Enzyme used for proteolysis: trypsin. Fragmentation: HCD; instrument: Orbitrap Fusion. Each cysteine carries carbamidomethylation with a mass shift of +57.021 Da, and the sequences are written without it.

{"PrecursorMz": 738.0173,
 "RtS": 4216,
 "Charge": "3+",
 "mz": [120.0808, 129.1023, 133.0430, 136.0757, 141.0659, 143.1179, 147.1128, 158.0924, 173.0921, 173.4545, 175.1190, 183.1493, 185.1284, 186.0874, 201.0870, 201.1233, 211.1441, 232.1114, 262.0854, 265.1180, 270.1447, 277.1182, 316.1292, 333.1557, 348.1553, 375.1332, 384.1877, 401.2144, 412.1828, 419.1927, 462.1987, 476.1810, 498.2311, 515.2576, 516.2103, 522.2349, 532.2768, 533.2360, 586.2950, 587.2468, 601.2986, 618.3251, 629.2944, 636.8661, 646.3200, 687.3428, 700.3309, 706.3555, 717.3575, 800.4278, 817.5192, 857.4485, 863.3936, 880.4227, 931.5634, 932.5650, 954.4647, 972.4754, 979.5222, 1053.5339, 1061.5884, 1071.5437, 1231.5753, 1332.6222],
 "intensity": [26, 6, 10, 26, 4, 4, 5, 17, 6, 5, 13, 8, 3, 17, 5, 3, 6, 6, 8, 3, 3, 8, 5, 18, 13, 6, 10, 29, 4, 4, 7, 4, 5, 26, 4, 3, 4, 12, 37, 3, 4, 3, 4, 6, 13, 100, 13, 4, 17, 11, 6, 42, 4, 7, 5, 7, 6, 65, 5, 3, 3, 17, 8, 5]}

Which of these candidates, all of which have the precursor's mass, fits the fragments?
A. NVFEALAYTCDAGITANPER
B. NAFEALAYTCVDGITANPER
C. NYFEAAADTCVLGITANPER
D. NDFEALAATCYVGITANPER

Option B: NAFEALAYTCVDGITANPER.

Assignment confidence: 0.99
Fragment annotation: imm(F) at 120.08, imm(C(cam)) at 133.04, imm(Y) at 136.08, a2 at 158.09, int(TA) at 173.09, y1 at 175.12, int(AL) at 185.13, b2 at 186.09, int(EA) at 201.09, int(TC) at 262.09, int(YT) at 265.12, int(FE) at 277.12, b3-NH3 at 316.13, b3 at 333.16, int(AFE) at 348.16, int(CVD) at 375.13, y3-NH3 at 384.19, y3 at 401.21, int(ANPE) at 412.18, int(AFEA) at 419.19, b4 at 462.20, int(TCVD) at 476.18, y4-NH3 at 498.23, y4 at 515.26, b5-NH3 at 516.21, b5 at 533.24, y5 at 586.30, a6 at 618.33, b6-NH3 at 629.29, b6 at 646.32, y6 at 687.34, b7-NH3 at 700.33, b7 at 717.36, y7 at 800.43, y8 at 857.45, b8-NH3 at 863.39, b8 at 880.42, y9-H2O at 954.46, y9 at 972.48, y10-H2O at 1053.53, y10 at 1071.54, y11 at 1231.58, y12 at 1332.62